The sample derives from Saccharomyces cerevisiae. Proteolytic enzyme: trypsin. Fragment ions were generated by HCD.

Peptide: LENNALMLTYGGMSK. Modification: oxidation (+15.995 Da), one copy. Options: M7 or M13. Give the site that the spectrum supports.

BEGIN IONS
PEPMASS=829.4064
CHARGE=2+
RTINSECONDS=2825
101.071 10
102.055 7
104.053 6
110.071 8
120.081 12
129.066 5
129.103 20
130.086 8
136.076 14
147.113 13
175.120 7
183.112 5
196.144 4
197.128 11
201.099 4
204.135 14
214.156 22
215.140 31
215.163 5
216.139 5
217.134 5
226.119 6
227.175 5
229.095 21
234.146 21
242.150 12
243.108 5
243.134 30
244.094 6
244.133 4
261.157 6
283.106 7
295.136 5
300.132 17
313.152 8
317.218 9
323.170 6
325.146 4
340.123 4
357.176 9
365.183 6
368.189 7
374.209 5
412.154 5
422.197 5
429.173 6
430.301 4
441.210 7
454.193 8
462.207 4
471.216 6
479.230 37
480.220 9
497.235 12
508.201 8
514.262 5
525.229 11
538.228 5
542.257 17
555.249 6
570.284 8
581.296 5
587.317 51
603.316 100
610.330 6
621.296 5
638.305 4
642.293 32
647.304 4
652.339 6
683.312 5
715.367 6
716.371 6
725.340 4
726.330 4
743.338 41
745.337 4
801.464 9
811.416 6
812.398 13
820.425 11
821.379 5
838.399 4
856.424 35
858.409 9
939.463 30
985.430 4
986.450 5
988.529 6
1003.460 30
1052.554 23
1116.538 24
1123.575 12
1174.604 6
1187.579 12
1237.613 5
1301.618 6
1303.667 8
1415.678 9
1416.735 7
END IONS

Modification site M7, peptide LENNALM(ox)LTYGGMSK. y5 at 479.230, y7 at 743.338 and y8 at 856.424: consistent with M7, not with M13.

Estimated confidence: 0.99
Peak assignments:
- 102.055: immonium E
- 104.053: immonium M
- 129.103: y1-H2O
- 130.086: y1-NH3
- 136.076: immonium Y
- 147.113: y1
- 215.140: a2
- 234.146: y2
- 243.134: b2
- 300.132: internal NNA
- 357.176: b3
- 365.183: y3
- 374.209: internal LM(ox)L
- 429.173: internal ENNA
- 454.193: b4-NH3
- 462.207: y5-NH3
- 471.216: b4
- 479.230: y5
- 514.262: a5
- 525.229: b5-NH3
- 542.257: b5
- 638.305: b6-NH3
- 642.293: y6
- 725.340: y7-H2O
- 743.338: y7
- 838.399: y8-H2O
- 856.424: y8
- 939.463: y9-CH4SO
- 986.450: y9-NH3
- 1003.460: y9
- 1116.538: y10
- 1123.575: y11-CH4SO
- 1187.579: y11
- 1301.618: y12
- 1415.678: y13